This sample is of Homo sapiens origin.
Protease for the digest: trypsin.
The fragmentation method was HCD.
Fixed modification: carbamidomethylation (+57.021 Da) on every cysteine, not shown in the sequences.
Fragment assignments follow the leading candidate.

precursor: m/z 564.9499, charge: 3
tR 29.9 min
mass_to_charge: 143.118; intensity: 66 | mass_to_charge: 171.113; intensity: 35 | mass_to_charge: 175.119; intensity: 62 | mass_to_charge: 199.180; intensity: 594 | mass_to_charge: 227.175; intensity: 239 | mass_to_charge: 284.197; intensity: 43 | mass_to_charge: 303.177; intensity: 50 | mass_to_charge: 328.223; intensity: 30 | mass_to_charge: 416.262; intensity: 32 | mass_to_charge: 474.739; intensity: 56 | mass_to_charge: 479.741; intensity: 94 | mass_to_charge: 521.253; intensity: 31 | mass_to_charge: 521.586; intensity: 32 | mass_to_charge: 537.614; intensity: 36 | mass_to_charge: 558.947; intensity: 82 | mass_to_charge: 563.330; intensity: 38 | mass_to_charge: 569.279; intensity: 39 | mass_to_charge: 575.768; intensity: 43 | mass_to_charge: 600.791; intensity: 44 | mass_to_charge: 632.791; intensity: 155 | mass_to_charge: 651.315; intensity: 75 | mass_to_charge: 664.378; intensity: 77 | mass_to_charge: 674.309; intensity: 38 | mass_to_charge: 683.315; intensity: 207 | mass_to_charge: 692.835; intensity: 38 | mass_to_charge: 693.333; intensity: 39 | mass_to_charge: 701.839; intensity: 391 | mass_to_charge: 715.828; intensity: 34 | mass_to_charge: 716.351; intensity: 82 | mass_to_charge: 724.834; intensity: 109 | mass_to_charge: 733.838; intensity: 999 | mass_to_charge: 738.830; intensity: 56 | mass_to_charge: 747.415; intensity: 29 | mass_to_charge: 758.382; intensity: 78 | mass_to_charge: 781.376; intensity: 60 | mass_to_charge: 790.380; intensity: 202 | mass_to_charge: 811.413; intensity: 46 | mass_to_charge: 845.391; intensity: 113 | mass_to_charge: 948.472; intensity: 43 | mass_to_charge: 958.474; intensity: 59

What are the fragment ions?
y1 +R at 175.119, y2 +Q at 303.177, y3 +L at 416.262, y4 +F at 563.330, y5 +T at 664.378, y6 +M(+15.99) at 811.413, y7 +H at 948.472, y7++ at 474.739, y9++ +SD at 575.768, y10++ +N at 632.791, y11++ +T at 683.315, y12++ +T at 733.838, y13++ +L at 790.380, b2 +LL at 227.175, b3 +T at 328.223, y6-CH4SO at 747.415, y10-CH4SO++ at 600.791, y11-CH4SO++ at 651.315, y11-H2O++ at 674.309, y12-CH4SO++ at 701.839, y12-H2O++ at 724.834, y13-CH4SO++ at 758.382, y13-H2O++ at 781.376, a2 at 199.180, p-H2O+++ at 558.947

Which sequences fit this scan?
LLTTNSDHM(+15.99)TFLQR, probability 0.99